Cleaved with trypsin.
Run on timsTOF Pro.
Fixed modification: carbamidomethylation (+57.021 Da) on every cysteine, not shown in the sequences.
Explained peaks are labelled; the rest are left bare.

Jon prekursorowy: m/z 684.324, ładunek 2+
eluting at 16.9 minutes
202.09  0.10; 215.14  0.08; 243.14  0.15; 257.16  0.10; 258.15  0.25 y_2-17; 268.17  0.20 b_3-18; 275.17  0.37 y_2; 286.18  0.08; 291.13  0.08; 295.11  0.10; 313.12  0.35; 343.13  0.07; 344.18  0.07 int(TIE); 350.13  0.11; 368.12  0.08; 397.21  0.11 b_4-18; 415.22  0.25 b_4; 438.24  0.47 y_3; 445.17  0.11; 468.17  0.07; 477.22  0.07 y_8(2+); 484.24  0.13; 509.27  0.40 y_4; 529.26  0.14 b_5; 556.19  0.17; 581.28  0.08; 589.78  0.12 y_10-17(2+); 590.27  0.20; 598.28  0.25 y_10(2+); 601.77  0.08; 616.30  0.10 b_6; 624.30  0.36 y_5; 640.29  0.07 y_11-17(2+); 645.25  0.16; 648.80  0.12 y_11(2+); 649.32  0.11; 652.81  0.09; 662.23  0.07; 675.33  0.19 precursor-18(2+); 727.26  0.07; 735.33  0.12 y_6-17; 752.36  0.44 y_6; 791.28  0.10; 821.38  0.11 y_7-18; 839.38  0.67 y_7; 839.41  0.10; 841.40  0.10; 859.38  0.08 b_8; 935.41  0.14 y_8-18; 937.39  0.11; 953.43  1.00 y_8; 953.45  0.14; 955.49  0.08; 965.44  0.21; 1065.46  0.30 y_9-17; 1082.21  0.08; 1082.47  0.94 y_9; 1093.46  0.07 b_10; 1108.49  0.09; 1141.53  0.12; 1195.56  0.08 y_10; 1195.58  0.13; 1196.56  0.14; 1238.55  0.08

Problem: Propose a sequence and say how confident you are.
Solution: ATIENSQDAYQK
P(correct): 99%

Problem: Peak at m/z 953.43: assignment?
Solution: m/z 953.43 is labelled y_8, which refers to the last 8 residues (NSQDAYQK), charge 1+.

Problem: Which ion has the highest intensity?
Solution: m/z 953.43 is labelled y_8, which refers to the last 8 residues (NSQDAYQK), charge 1+.